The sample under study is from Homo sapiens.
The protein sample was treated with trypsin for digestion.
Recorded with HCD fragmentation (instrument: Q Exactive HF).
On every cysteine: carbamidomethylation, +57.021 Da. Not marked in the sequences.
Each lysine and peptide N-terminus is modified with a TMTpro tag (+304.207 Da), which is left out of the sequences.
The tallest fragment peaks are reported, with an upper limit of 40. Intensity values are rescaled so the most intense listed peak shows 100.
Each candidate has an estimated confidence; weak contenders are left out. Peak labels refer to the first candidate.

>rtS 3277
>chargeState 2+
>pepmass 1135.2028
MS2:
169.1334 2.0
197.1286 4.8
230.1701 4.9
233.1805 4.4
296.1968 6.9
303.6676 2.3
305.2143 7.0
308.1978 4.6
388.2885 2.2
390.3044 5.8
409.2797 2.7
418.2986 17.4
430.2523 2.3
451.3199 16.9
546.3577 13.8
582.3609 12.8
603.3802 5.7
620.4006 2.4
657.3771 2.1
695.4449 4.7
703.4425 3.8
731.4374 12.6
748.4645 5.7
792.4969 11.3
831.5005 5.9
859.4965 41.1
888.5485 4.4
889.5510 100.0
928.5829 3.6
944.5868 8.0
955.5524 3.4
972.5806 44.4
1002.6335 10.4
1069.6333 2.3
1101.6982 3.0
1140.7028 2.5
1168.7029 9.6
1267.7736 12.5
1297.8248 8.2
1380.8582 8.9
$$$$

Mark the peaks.
int(PV-CO) = 169.1334, int(PV) = 197.1286, int(PVV) = 296.1968, whole tag = 305.2143, int(LPP) = 308.1978, a1 = 390.3044, int(LPVV) = 409.2797, b1 = 418.2986, y1 = 451.3199, b2 = 546.3577, y2 = 582.3609, b3 = 603.3802, y3 = 695.4449, a4 = 703.4425, b4 = 731.4374, y4 = 792.4969, a5 = 831.5005, b5 = 859.4965, y5 = 889.5510, a6 = 944.5868, b6-NH3 = 955.5524, b6 = 972.5806, y6 = 1002.6335, b7 = 1069.6333, y7 = 1101.6982, a8 = 1140.7028, b8 = 1168.7029, b9 = 1267.7736, y9 = 1297.8248, b10 = 1380.8582

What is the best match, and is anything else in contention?
#1 LQGQQLPVVLPPIMK (confidence 99%)

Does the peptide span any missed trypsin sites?
None present.

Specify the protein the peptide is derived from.
Intersectin-2 (ITSN2, Q9NZM3), residues 90 to 104.